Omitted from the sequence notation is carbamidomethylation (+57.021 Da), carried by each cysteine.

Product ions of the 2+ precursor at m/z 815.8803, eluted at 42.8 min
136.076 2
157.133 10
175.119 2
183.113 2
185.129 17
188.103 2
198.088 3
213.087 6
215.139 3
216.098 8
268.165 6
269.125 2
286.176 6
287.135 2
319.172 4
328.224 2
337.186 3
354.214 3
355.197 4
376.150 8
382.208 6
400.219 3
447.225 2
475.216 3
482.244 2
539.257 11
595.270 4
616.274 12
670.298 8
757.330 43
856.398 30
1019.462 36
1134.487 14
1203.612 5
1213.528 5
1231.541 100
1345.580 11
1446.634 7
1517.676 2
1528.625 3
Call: IATNPDYVSMGYGSR
Confidence: near certain
Mods: none | Chemical formula: C70H107N19O24S | Theoretical neutral mass: 1629.7457 Da | Error: +0.2 ppm | Intensity explained: 92% | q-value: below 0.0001 | Source protein: RNA cytidine acetyltransferase (NAT10, A0A8S9A2K8) | Observed mass: 1629.746 Da | Order not shown by the fragments: G11-Y12, G13-S14
Matched peaks: y1 at 175.12 | y3 at 319.17 | y5 at 539.26 | y6 at 670.30 | y7 at 757.33 | y8 at 856.40 | y9 at 1019.46 | y10 at 1134.49 | y11 at 1231.54 | y11++ at 616.27 | y12 at 1345.58 | y13 at 1446.63 | y14 at 1517.68 | b2 at 185.13 | b3 at 286.18 | b4 at 400.22 | y11-H2O at 1213.53 | b3-H2O at 268.17 | b4-H2O at 382.21 | b6-NH3 at 595.27 | a2 at 157.13 | TN-CO internal at 188.10 | TN-H2O internal at 198.09 | PD internal at 213.09 | TN internal at 216.10 | ATN-H2O internal at 269.13 | ATN internal at 287.14 | PDY internal at 376.15 | PDYV internal at 475.22 | imm Y at 136.08

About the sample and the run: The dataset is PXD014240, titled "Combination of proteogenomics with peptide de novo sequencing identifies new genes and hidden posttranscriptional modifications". Organism: Sordaria macrospora. The sample: strain: R19027 (wild type); genotype: wild type; genome: PRJNA391581; material: mycelium; time: 7 days; medium: BMM liquid medium; method: trypsin digestion, pH 8. Digestion was done with trypsin.